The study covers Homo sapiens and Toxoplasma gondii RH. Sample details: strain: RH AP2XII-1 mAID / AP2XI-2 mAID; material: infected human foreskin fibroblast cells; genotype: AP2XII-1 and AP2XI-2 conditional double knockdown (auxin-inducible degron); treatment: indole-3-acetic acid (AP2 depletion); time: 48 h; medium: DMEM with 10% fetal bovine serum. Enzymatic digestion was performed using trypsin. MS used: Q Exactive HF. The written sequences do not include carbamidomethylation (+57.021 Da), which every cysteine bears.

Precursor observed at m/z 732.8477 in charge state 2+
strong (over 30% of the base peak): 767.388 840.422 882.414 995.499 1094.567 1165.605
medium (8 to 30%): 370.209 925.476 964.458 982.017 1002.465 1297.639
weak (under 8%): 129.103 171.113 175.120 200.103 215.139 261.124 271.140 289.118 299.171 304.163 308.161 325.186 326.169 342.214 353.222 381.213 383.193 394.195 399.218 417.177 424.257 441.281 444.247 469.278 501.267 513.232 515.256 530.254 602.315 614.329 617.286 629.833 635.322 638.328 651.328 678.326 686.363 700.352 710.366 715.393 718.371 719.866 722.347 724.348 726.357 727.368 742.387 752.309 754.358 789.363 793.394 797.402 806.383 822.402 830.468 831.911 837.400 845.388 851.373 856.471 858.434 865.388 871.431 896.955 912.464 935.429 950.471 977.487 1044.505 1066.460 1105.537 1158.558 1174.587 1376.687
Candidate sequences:
1. ELGVMEQVADAM[Oxidation]R (90%)
Modifications: oxidation on M12
Elemental formula: C59H101N17O22S2
Calculated mass: 1463.6749 Da
Matched intensity: 11%
Bond coverage: 5 of 12
Order not fixed by the main ion series: E1-V4, V8-M12
Annotated peaks: 1002.465 y9-CH4SO | 1158.558 y11-CH4SO | 1066.460 y9 | 871.431 y8-CH4SO | 935.429 y8 | 806.383 y7 | 742.387 y7-CH4SO | 678.326 y6 | 614.329 y6-CH4SO | 399.218 b4 | 530.254 b5 | 175.120 y1 | 381.213 b4-H2O | 789.363 y7-NH3 | 515.256 y5-CH4SO | 215.139 a2